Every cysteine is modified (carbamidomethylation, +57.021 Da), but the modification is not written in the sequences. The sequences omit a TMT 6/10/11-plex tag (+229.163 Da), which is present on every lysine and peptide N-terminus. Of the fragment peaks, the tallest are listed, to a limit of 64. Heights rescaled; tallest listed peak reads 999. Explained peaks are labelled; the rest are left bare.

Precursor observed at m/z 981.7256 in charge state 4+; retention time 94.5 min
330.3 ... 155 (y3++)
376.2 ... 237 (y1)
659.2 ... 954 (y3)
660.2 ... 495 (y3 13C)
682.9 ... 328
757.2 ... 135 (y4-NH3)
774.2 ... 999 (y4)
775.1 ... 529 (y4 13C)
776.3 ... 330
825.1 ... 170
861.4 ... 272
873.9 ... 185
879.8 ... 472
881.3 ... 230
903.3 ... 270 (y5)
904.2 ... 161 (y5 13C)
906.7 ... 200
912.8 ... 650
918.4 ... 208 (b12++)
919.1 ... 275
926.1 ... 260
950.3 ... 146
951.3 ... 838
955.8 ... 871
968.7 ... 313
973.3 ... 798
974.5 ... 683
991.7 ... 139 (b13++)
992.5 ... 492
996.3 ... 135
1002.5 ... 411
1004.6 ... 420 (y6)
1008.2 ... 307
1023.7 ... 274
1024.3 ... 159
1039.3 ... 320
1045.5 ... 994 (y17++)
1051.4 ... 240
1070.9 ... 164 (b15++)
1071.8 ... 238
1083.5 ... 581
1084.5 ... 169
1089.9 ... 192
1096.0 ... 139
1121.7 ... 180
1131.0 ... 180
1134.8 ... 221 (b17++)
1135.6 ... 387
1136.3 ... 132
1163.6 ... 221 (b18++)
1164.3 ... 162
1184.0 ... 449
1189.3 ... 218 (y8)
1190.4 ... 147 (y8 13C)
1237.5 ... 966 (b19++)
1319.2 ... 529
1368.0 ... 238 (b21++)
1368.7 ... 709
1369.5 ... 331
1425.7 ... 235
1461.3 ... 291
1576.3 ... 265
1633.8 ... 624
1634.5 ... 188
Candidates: {"GCNIKGEDDSWDFGTGAGFYVNATEDPWK": 0.99}
PTMs: only the fixed ones; Molecular formula: C167[13C]12H258N39[15N]3O55S; Theoretical neutral mass: 3922.8717 Da; Error: +0.4 ppm; Backbone bonds with an ion: 12 of 28; Protein: S-formylglutathione hydrolase (Esd, Q9R0P3); Precursor neutral mass: 3922.873 Da

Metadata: The biological material was derived from Mus musculus. The sample was digested using trypsin. Fragmented by CID. Fragment m/z values are accurate only to about 0.5.